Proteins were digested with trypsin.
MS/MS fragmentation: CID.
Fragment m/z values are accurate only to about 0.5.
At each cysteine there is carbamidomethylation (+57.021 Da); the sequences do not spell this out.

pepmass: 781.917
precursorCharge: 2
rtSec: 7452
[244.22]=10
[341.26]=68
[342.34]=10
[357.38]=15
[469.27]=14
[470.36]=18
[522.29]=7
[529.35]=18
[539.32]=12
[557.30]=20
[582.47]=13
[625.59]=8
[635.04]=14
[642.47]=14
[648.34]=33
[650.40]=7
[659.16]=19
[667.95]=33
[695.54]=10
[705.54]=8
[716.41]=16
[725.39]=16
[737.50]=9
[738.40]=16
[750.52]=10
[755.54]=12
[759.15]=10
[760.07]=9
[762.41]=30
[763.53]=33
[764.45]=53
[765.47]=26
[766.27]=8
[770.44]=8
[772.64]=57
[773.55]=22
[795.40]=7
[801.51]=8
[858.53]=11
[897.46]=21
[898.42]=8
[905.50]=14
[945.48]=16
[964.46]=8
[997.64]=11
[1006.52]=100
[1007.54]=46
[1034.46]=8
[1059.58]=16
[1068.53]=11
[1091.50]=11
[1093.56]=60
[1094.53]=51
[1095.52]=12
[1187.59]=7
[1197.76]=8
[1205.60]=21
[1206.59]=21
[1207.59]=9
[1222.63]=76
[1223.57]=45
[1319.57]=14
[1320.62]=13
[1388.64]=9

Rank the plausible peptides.
1) DLFQNSYLLQPPK	high

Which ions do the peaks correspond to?
mz,ion
244.22,y2
341.26,y3
469.27,y4
582.47,y5
695.54,y6
858.53,y7
945.48,y8
1059.58,y9
1187.59,y10
667.95,y11++
705.54,b6
1222.63,b10
1319.57,b11
964.46,b8-NH3
1205.60,b10-NH3
772.64,prec-H2O++
1223.57,b10 M+1
1320.62,b11 M+1

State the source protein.
AAA+ ATPase domain-containing protein (A0A8W8JUX1), residues 137 to 149; number of other genes with the same peptide: 1.